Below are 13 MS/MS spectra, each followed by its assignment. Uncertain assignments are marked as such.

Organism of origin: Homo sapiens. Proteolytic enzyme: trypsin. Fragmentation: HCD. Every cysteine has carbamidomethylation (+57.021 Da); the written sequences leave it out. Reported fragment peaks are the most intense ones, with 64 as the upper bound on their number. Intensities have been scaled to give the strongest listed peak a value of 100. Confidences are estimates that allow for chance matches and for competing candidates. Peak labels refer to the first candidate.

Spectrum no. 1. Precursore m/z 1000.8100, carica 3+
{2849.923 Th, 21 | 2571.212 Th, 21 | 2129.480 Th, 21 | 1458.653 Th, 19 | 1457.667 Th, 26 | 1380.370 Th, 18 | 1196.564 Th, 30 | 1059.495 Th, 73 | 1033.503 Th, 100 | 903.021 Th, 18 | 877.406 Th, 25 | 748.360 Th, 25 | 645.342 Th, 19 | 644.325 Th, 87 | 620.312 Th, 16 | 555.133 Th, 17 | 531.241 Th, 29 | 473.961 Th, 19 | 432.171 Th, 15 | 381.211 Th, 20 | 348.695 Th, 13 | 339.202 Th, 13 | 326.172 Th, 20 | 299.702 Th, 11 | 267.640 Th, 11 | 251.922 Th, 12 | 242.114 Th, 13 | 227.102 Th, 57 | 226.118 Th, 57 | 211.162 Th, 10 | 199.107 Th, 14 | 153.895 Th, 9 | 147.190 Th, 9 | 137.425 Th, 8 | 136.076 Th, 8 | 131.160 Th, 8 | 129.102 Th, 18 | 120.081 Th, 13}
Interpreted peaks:
imm F: 120.081
y1-H2O: 129.102
imm Y: 136.076
internal-PEV: 326.172
y3: 381.211
b5: 531.241
b6: 644.325
y6: 748.360
y7: 877.406
y9: 1033.503
y10: 1196.564
y12: 1458.653
Call: ATDKDITGTLSNPEVFN[+0.9840]YGVETHEAYK (confidence 0.60); alternatively ATDKDITGTLSN[+0.9840]PEVFNYGVETHEAYK (confidence 0.20); alternatively ATDKDITGTLSNPEVFNYGVETHEAYK isolated at M+1 (confidence 0.10)

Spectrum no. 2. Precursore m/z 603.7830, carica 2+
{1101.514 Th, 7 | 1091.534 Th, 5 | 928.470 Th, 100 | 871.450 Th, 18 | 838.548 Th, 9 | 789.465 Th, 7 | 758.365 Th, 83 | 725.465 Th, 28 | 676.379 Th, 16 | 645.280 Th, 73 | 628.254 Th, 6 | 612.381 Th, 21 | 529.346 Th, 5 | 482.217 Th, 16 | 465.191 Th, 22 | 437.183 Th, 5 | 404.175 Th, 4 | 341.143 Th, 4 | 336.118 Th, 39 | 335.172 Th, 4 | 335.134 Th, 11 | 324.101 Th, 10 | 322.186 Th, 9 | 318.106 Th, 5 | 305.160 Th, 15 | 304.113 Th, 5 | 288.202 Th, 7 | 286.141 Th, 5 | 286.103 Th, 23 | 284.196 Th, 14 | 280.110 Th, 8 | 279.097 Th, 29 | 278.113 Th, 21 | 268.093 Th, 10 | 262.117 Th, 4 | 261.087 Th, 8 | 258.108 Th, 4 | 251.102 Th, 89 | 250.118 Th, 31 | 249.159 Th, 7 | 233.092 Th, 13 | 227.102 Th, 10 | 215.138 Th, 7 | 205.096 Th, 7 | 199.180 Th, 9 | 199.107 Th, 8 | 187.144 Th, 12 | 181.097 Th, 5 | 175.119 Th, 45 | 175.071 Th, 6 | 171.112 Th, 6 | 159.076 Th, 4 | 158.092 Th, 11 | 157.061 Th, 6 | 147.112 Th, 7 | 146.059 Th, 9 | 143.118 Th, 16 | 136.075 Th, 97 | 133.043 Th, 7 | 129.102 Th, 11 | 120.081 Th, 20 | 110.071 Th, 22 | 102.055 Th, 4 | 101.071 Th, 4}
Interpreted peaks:
imm F: 120.081
imm C(cam): 133.043
imm Y: 136.075
internal-GL-CO: 143.118
y1-NH3: 158.092
internal-GL: 171.112
y1: 175.119
a2: 251.102
b2-H2O: 261.087
b2: 279.097
internal-GLL: 284.196
y2-NH3: 305.160
b3-H2O: 318.106
y2: 322.186
internal-YC: 324.101
b3: 336.118
internal-LYC: 437.183
y3-NH3: 465.191
y3: 482.217
y4-NH3: 628.254
y4: 645.280
y5: 758.365
y6: 871.450
y7: 928.470
y8: 1091.534
Call: N[+0.9840]YGLLYCFR (confidence 0.99)

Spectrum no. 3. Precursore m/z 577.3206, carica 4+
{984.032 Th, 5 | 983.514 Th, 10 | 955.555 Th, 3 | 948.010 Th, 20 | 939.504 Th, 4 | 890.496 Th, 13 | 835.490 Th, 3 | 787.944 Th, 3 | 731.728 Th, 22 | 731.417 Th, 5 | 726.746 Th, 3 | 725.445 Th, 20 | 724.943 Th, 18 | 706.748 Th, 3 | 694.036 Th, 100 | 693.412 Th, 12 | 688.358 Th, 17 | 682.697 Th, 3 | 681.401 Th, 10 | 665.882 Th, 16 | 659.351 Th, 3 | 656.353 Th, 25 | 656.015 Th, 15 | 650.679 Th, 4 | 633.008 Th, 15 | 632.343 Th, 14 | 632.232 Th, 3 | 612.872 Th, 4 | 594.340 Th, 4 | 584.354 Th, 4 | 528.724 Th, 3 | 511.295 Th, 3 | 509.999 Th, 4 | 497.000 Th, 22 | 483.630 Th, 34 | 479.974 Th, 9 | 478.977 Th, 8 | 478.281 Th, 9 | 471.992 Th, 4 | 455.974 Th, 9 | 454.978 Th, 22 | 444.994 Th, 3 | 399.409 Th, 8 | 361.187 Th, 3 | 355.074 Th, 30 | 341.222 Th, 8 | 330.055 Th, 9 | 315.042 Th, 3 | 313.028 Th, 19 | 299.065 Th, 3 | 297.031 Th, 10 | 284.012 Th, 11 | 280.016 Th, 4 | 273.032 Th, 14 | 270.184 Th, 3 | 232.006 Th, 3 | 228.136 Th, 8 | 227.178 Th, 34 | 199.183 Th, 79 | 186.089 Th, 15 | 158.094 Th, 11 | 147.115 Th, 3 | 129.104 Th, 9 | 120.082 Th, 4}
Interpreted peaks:
imm F: 120.082
y1-H2O: 129.104
y1: 147.115
internal-NA-CO: 158.094
internal-NA: 186.089
a2: 199.183
b2: 227.178
internal-IN: 228.136
b3: 341.222
y12³⁺: 483.630
y16³⁺: 632.343
y17³⁺: 656.015
y17³⁺ 13C: 656.353
y18³⁺: 694.036
y12²⁺: 724.943
y12²⁺ 13C: 725.445
y19³⁺: 731.728
y15²⁺: 890.496
y16-NH3²⁺: 939.504
y16²⁺: 948.010
Call: IINADSEDPKYIINVKQFAK (confidence 0.90)

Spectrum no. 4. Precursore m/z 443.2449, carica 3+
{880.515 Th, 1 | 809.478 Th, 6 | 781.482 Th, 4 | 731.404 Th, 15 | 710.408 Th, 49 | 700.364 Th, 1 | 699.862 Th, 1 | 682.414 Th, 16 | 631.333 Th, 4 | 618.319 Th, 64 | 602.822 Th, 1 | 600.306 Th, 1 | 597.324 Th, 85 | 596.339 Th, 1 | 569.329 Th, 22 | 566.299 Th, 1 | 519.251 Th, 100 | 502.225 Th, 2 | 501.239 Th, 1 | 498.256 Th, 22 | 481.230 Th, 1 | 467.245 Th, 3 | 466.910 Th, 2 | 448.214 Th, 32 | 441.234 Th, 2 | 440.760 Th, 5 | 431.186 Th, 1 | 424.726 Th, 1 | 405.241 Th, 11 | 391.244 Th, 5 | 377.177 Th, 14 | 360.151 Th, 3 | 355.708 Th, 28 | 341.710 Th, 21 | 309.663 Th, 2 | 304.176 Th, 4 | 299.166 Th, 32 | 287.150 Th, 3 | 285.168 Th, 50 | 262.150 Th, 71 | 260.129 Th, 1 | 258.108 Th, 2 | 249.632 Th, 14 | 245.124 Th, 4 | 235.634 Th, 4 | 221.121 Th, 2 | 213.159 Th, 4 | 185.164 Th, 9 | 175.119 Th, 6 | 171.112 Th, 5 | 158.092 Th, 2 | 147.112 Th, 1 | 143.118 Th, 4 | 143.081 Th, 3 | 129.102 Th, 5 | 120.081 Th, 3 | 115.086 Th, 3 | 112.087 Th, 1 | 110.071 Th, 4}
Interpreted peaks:
imm H: 110.071
imm R-NH3: 112.087
internal-AA-CO: 115.086
imm F: 120.081
internal-AA: 143.081
internal-VA-CO: 143.118
y1-NH3: 158.092
internal-VA: 171.112
y1: 175.119
internal-VI-CO: 185.164
internal-VI: 213.159
b3²⁺: 221.121
y2-NH3: 245.124
b4²⁺: 249.632
internal-AAD: 258.108
y5²⁺: 260.129
y2: 262.150
b2-NH3: 287.150
b5²⁺: 299.166
b2: 304.176
y6²⁺: 309.663
b6²⁺: 355.708
y3-NH3: 360.151
y3: 377.177
b7²⁺: 405.241
y4-NH3: 431.186
b8²⁺: 440.760
b3: 441.234
y4: 448.214
b4-NH3: 481.230
b4: 498.256
y5-H2O: 501.239
y5-NH3: 502.225
y5: 519.251
a5: 569.329
b5: 597.324
y6-H2O: 600.306
y6: 618.319
a6: 682.414
b6: 710.408
y7: 731.404
a7: 781.482
b7: 809.478
b8: 880.515
Call: FRHGVIVAADSR (confidence 0.99)

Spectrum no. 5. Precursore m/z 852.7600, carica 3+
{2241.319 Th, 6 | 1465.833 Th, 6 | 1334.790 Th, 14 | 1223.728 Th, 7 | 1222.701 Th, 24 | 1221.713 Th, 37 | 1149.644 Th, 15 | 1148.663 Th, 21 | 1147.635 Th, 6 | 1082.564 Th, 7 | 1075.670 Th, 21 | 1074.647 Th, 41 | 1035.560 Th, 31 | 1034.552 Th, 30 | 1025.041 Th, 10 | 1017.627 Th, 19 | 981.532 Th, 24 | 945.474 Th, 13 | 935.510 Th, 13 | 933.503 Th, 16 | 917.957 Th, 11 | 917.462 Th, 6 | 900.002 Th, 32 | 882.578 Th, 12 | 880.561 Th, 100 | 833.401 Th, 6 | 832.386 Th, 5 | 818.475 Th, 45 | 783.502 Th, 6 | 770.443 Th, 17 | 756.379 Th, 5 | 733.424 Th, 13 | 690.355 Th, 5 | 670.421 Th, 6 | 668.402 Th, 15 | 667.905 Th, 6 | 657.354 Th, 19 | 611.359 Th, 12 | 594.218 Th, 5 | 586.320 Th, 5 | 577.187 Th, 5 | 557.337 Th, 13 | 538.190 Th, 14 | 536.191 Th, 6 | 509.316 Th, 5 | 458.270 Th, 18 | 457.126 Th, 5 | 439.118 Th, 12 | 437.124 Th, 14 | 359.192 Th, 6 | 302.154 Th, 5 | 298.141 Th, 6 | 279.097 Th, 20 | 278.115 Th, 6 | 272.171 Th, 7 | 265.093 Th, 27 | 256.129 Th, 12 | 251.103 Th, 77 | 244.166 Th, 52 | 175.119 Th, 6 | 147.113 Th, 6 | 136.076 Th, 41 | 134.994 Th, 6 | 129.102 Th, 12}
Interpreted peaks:
imm Y: 136.076
y1: 175.119
a2: 251.103
y2: 272.171
internal-YN: 278.115
b2: 279.097
internal-GLM: 302.154
y4: 458.270
y9²⁺: 509.316
y5: 557.337
b5-H2O: 577.187
y11²⁺: 611.359
y12²⁺: 667.905
y6: 670.421
y13²⁺: 733.424
y7: 783.502
y15²⁺: 818.475
y8: 880.561
y16²⁺: 900.002
y17²⁺: 981.532
y9: 1017.627
y18²⁺: 1025.041
y10: 1074.647
y19²⁺: 1082.564
y11: 1221.713
y12: 1334.790
y13: 1465.833
Call: DYNN[+0.9840]SYYGLMLFGHPLLVSVPR (confidence 0.90); alternatively DYN[+0.9840]NSYYGLMLFGHPLLVSVPR (confidence 0.05)
The fragments leave the site open.

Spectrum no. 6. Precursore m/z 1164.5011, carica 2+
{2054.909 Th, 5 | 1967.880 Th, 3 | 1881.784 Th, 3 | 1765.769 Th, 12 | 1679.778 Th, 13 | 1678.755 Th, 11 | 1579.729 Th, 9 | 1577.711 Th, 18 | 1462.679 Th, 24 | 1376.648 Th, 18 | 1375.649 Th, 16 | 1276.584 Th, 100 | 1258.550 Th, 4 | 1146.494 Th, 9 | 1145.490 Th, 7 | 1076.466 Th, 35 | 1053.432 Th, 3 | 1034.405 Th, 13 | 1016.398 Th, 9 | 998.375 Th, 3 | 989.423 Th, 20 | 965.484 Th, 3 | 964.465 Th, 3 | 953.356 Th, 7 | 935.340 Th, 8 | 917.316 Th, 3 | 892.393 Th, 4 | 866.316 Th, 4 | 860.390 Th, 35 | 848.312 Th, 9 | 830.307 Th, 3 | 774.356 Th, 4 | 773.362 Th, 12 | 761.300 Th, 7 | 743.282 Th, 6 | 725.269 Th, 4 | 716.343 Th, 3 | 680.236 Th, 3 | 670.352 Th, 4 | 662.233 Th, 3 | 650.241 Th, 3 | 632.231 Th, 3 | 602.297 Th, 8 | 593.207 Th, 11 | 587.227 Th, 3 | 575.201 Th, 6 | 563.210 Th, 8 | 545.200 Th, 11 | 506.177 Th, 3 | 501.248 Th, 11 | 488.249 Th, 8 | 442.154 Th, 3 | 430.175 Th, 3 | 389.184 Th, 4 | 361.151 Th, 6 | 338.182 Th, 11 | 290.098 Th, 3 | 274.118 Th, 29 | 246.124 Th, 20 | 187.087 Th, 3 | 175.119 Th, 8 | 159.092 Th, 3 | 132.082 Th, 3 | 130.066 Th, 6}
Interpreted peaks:
imm W: 159.092
y1: 175.119
a2: 246.124
b2: 274.118
internal-SSD: 290.098
y2: 338.182
b3: 361.151
b4-H2O: 430.175
y3: 501.248
b5-H2O: 545.200
b5: 563.210
y4: 602.297
b6-H2O: 632.231
b6: 650.241
y5: 716.343
y6: 773.362
b8-H2O: 848.312
y7: 860.390
b8: 866.316
b9-H2O: 935.340
b9: 953.356
y8: 989.423
b10-H2O: 1034.405
y9: 1076.466
y10-H2O: 1145.490
y10-H2O 13C: 1146.494
y11: 1276.584
y12: 1375.649
y12 13C: 1376.648
y13: 1462.679
y14: 1577.711
y15: 1678.755
y16: 1765.769
y18: 1967.880
y19: 2054.909
Call: SWSSDSTDSVISSESGNTYYR (confidence 0.99)

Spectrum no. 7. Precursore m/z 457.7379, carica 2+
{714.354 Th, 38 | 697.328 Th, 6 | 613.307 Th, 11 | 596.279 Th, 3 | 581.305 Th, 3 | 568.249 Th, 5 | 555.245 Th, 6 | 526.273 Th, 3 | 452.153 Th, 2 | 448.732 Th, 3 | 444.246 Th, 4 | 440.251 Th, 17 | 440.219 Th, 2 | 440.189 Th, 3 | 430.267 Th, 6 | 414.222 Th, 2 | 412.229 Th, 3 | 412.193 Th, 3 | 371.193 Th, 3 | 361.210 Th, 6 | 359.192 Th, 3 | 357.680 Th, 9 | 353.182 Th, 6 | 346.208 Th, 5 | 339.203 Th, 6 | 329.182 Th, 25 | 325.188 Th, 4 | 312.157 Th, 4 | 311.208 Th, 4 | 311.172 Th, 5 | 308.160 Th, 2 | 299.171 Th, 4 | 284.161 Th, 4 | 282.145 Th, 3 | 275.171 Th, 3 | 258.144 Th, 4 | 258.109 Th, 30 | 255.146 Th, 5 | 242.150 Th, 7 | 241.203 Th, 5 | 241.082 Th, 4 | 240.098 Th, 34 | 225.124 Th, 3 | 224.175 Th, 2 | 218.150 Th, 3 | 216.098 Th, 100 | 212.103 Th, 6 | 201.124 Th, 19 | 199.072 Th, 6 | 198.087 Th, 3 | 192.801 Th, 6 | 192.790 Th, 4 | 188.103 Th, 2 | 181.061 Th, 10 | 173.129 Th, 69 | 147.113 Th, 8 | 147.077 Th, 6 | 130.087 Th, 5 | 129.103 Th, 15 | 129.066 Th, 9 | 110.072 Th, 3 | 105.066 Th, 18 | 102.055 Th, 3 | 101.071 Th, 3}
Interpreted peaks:
imm Q: 101.071
imm H: 110.072
y1-H2O: 129.103
y1-NH3: 130.087
y1: 147.113
a2: 173.129
b2: 201.124
y2-NH3: 258.144
y2: 275.171
b3-H2O: 284.161
y6²⁺: 357.680
b4-H2O: 371.193
y3: 412.229
y7²⁺: 414.222
internal-TSNH: 440.189
parent-H2O²⁺: 448.732
y4: 526.273
y5-NH3: 596.279
y5: 613.307
y6-NH3: 697.328
y6: 714.354
Call: SLTSNHQK (confidence 0.99)

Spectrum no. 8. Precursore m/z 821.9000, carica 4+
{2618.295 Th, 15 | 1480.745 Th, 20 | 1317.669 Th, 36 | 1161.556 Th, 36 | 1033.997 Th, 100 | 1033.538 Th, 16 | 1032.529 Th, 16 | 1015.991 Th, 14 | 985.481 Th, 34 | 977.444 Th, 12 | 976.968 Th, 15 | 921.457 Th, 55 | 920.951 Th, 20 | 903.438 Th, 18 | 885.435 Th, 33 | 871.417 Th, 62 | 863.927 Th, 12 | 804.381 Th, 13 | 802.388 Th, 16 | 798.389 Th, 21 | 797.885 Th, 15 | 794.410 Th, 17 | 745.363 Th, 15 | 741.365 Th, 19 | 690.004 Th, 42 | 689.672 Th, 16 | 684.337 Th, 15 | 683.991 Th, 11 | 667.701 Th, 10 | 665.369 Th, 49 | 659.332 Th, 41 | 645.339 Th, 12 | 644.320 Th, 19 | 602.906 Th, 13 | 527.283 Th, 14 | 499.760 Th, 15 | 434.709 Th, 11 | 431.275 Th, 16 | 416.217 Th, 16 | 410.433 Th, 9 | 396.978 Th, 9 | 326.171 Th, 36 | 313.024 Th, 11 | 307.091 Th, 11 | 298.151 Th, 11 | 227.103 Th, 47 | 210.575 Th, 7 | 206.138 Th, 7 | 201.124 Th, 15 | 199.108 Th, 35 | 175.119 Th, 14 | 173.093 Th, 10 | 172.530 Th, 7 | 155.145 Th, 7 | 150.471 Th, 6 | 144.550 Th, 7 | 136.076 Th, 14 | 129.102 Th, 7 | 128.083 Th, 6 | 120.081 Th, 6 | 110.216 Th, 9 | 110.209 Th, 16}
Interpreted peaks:
imm F: 120.081
imm Y: 136.076
b2: 173.093
y1: 175.119
internal-PE-CO: 199.108
internal-LS: 201.124
internal-PE: 227.103
internal-PEV: 326.171
b4: 416.217
y3: 431.275
b10-H2O²⁺: 499.760
b6: 644.320
y11²⁺: 659.332
y5: 665.369
y17³⁺: 689.672
b7: 745.363
y6: 794.410
y13²⁺: 797.885
y13²⁺ 13C: 798.389
b8: 802.388
y14²⁺: 871.417
b9-H2O: 885.435
b9: 903.438
y15²⁺: 920.951
y16-NH3²⁺: 976.968
y16²⁺: 985.481
y8: 1032.529
y8 13C: 1033.538
y17²⁺: 1033.997
y9: 1161.556
y11: 1317.669
y12: 1480.745
Call: ATDKDITGTLSN[+0.9840]PEVFNYGVETHEAYKQR (confidence 0.55); alternatively ATDKDITGTLSNPEVFNYGVETHEAYKQR isolated at M+1 (confidence 0.45)
A deamidated peptide is hard to tell from a heavier isotope of the unmodified one.

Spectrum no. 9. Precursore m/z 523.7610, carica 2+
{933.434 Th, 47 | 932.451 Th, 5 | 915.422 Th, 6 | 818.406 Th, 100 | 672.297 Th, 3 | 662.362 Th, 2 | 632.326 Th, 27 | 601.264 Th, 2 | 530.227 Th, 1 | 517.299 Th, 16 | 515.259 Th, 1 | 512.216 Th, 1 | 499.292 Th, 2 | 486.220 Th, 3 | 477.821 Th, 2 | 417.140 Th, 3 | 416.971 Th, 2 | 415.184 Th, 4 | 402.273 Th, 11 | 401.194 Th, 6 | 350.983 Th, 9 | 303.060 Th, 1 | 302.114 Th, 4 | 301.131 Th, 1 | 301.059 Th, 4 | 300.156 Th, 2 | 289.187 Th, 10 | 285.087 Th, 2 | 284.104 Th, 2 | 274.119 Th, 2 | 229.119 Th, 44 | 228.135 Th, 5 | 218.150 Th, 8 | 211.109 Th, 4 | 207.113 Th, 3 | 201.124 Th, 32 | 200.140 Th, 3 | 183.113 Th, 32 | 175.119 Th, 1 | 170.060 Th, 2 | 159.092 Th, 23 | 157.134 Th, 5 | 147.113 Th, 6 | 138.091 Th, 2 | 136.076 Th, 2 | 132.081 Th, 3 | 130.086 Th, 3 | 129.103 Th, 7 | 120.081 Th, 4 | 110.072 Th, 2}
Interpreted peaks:
y1-H2O: 129.103
y1-NH3: 130.086
y1: 147.113
imm W: 159.092
y2-H2O: 200.140
a2: 201.124
b2-H2O: 211.109
y2: 218.150
b2: 229.119
internal-N[+0.9840]W-CO: 274.119
y3: 289.187
internal-DLA: 300.156
internal-N[+0.9840]W: 302.114
y7-NH3²⁺: 401.194
y4: 402.273
internal-DDLA: 415.184
internal-N[+0.9840]WD: 417.140
y5-H2O: 499.292
b4-H2O: 512.216
y5: 517.299
b4: 530.227
y6: 632.326
y7: 818.406
y8-H2O: 915.422
y8: 933.434
Call: IN[+0.9840]WDDLAAK (confidence 0.99)

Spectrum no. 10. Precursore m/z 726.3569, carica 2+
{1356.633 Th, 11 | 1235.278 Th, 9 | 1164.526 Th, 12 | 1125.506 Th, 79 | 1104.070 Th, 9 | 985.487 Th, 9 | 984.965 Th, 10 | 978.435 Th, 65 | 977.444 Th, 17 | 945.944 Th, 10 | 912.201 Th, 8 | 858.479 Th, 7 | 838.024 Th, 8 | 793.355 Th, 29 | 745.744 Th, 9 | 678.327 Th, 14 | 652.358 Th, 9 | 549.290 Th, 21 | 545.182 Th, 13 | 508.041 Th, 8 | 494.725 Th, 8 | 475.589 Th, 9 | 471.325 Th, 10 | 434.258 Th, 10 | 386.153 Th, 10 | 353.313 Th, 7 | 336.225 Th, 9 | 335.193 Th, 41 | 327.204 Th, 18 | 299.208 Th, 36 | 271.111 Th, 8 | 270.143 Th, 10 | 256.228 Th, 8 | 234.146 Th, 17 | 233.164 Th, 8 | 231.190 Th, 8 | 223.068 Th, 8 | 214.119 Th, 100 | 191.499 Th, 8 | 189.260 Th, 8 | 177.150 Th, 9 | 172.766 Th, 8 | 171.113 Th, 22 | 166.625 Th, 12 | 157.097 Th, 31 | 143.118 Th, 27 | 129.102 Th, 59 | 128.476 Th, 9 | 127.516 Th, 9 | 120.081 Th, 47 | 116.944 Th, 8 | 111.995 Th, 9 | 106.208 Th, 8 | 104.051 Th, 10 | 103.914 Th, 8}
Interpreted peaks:
imm F: 120.081
a1: 129.102
internal-GI-CO: 143.118
b1: 157.097
internal-GI: 171.113
b2: 214.119
y2: 234.146
a3: 299.208
b3: 327.204
y3: 335.193
y4: 434.258
y5: 549.290
y6: 678.327
y7: 793.355
y9: 978.435
y10: 1125.506
Call: [+43.0058]-IGIFGQDEDVTSK (confidence 0.99)

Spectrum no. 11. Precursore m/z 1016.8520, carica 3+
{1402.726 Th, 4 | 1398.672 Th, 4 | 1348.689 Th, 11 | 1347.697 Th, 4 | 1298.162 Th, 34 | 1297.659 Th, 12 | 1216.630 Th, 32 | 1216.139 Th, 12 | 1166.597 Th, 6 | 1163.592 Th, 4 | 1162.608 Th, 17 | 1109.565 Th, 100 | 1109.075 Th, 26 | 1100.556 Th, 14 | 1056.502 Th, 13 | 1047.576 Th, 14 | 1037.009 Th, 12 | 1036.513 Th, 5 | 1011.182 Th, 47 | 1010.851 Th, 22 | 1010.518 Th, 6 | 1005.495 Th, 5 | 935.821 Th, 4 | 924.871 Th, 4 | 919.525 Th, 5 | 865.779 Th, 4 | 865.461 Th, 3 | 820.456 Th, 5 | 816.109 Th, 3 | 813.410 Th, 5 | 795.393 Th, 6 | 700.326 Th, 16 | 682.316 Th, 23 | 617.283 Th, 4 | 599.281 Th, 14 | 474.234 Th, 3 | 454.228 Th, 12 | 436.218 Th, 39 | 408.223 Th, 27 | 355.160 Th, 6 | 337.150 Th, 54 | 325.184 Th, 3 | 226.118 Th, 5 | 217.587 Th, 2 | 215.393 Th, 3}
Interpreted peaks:
internal-PQ: 226.118
internal-PQV: 325.184
b3-H2O: 337.150
b3: 355.160
b4-H2O: 436.218
b4: 454.228
internal-TCLV: 474.234
b5-H2O: 599.281
b5: 617.283
b6-H2O: 700.326
b7-H2O: 813.410
y7: 820.456
y8: 919.525
parent-H2O³⁺: 1010.851
parent-NH3³⁺: 1011.182
y9: 1047.576
b18-H2O²⁺: 1056.502
y19-H2O²⁺: 1100.556
y19²⁺: 1109.565
y10: 1162.608
y21²⁺: 1216.630
y22²⁺: 1298.162
y23²⁺: 1347.697
y24-H2O²⁺: 1402.726
Call: EPQVYTLPPSREEMTKN[+0.9840]QVSLTCLVK (confidence 0.75); alternatively EPQVYTLPPSREEMTKNQ[+0.9840]VSLTCLVK (confidence 0.15)
The fragments leave the site open.

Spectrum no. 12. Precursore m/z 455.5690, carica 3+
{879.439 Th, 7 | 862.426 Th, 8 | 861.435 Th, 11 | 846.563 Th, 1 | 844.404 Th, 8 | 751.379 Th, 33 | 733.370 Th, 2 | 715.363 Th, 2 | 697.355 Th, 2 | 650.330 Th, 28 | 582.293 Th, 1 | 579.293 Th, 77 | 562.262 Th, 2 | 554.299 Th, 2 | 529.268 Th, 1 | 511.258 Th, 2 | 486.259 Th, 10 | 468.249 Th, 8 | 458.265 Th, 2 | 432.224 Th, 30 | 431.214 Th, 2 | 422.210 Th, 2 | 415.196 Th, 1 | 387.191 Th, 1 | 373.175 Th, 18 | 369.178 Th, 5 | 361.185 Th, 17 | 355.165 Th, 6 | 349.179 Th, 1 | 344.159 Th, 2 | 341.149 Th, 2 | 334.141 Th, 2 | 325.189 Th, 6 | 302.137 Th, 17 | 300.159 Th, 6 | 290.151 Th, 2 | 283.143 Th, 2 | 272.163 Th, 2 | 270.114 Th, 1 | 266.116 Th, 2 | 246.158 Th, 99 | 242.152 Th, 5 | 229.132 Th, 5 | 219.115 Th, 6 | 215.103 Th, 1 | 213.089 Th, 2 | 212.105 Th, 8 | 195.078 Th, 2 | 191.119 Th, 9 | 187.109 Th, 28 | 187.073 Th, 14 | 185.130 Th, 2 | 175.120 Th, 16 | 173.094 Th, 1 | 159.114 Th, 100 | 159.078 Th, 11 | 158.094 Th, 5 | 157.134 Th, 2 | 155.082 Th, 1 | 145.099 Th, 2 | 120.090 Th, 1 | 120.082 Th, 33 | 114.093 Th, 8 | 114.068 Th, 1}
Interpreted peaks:
imm F: 120.082
internal-TA-CO: 145.099
internal-TA-H2O: 155.082
internal-AL-CO: 157.134
y1-NH3: 158.094
internal-DA-CO: 159.078
a2: 159.114
internal-TA: 173.094
y1: 175.120
internal-AL: 185.130
internal-DA: 187.073
b2: 187.109
internal-AF-CO: 191.119
internal-VD: 215.103
internal-AF: 219.115
y2-NH3: 229.132
internal-LQ: 242.152
y2: 246.158
y5²⁺: 290.151
internal-DAL: 300.159
b3: 302.137
internal-FAD: 334.141
y3-NH3: 344.159
b4-H2O: 355.165
y3: 361.185
b4: 373.175
y4-NH3: 415.196
y8-H2O²⁺: 431.214
y4: 432.224
a5: 458.265
b5-H2O: 468.249
b5: 486.259
y5-NH3: 562.262
y5: 579.293
y6: 650.330
b7-H2O: 697.355
b7: 715.363
y7-H2O: 733.370
y7: 751.379
y8-H2O: 861.435
y8: 879.439
Call: SVDALQTAFADAR (confidence 0.99)

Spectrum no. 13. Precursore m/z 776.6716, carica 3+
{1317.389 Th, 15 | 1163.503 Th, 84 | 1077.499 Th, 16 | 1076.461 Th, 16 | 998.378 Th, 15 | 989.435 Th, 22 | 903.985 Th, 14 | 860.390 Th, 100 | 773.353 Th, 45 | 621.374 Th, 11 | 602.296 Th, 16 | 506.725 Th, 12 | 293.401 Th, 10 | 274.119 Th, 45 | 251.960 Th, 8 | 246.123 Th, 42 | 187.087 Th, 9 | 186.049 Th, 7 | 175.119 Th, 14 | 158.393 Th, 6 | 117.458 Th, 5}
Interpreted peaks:
y1: 175.119
a2: 246.123
b2: 274.119
y4: 602.296
y6: 773.353
y7: 860.390
y8: 989.435
y9: 1076.461
y10: 1163.503
Call: SWSSDSTDSVISSESGNTYYR (confidence 0.90)